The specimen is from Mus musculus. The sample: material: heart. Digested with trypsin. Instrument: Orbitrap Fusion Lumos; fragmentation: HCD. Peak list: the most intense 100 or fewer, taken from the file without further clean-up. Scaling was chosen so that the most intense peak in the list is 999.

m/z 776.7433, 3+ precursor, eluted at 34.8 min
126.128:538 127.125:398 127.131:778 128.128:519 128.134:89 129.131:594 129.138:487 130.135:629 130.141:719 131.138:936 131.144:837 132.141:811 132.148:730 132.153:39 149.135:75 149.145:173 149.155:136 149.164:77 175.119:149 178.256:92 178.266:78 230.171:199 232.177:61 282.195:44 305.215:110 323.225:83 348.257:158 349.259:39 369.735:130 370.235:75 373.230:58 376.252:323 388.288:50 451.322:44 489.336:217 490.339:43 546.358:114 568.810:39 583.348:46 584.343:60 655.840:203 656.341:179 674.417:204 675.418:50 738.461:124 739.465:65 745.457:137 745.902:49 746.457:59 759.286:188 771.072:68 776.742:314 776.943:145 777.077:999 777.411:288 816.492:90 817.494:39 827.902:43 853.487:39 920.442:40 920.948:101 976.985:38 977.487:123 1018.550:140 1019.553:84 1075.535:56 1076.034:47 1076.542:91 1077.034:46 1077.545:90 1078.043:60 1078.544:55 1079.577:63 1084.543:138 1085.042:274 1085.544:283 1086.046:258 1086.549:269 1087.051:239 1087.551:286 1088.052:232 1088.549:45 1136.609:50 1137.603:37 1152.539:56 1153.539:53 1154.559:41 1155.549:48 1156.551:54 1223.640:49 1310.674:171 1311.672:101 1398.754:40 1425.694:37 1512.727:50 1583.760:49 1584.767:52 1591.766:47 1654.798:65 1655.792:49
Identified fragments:
126.128	reporter ion
127.125	reporter ion
127.131	reporter ion
128.128	reporter ion
128.134	reporter ion
129.131	reporter ion
129.138	reporter ion
130.135	reporter ion
130.141	reporter ion
131.138	reporter ion
131.144	reporter ion
132.141	reporter ion
132.148	reporter ion
132.153	reporter ion
175.119	y1
305.215	intact tag
348.257	a1
349.259	a1 isotope
369.735	y3++
370.235	y3++ isotope
376.252	b1
489.336	b2
490.339	b2 isotope
546.358	b3
568.810	y7++
655.840	y9++
656.341	y9++ isotope
674.417	b4
675.418	b4 isotope
738.461	y3
739.465	y3 isotope
745.457	b5
746.457	b5 isotope
771.072	p-NH3+++
776.742	p+++
816.492	b6
817.494	b6 isotope
827.902	y13++
853.487	y4
920.442	y15++
976.985	y16++
1018.550	b8
1019.553	b8 isotope
1079.577	y6
1136.609	y7
1137.603	y7 isotope
1223.640	y8
1310.674	y9
1311.672	y9 isotope
1425.694	y10
1512.727	y11
1583.760	y12
1584.767	y12 isotope
1654.798	y13
1655.792	y13 isotope
Peptide call: [+304.2071]-ALGQAASDSSGPEDMK[+304.2071]R, 99%
Mods: a TMTpro tag on the N-terminus and a TMTpro tag on K16; Elemental formula: C84[13C]14H164N24[15N]4O34S; Share of listed intensity explained: 67%; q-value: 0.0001; From protein: BOS complex subunit NOMO1 (Nomo1, Q6GQT9); Organism: Mus musculus; Neutral mass: 2327.208 Da; Residues whose order the peaks leave open: P12-E13, M15-K16